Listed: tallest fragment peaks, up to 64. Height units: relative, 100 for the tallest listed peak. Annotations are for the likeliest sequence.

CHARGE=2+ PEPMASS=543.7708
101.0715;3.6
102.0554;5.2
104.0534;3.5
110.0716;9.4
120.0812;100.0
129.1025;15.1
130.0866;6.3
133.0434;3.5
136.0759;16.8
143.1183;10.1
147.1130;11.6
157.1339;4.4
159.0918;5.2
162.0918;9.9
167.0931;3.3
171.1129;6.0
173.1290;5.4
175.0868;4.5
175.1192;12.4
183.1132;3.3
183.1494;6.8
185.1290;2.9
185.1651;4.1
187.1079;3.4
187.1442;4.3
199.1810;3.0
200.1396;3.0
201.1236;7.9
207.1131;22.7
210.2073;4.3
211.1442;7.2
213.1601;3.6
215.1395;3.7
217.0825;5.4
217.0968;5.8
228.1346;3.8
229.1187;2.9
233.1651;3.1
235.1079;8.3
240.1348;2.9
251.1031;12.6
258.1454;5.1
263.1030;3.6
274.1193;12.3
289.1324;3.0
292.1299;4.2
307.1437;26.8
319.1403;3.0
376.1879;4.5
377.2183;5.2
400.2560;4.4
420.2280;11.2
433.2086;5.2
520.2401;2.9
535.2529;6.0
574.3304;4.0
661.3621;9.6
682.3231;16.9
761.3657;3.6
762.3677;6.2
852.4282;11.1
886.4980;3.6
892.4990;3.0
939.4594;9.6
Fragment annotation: 147.1130 = y1; 307.1437 = y2; 420.2280 = y3; 535.2529 = y4; 682.3231 = y5; 852.4282 = y7; 939.4594 = y8; 235.1079 = b2; 292.1299 = b3; 129.1025 = y1-H2O; 130.0866 = y1-NH3; 289.1324 = y2-H2O; 217.0968 = b2-H2O; 274.1193 = b3-H2O; 207.1131 = a2; 143.1183 = internal-GI-CO; 171.1129 = internal-GI; 201.1236 = internal-DI-CO; 229.1187 = internal-DI; 240.1348 = internal-SGI-H2O; 258.1454 = internal-SGI; 263.1030 = internal-FD; 376.1879 = internal-IFD; 433.2086 = internal-GIFD; 120.0812 = F immonium; 133.0434 = C(cam) immonium
Best candidate: FSGIFDIC[Carbamidomethyl]K (very strong, 99%)
Elemental formula: C50H75N11O14S; Mass error: +5.0 ppm; Share of listed intensity explained: 61%; Protein: Myb-like protein X (LOC116293919, A0A6P8HNM3); Protein positions: 185-193

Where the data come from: Biological source: Actinia fragacea. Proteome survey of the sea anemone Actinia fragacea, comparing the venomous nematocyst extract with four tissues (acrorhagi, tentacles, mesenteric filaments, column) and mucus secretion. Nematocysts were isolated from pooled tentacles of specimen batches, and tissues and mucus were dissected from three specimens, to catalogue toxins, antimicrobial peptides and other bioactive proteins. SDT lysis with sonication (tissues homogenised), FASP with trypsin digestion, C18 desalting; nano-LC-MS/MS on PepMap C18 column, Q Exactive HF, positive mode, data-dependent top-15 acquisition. The sample: extract: SDT buffer protein extract, trypsin digest. enzyme=trypsin. Setup: Q Exactive HF, HCD.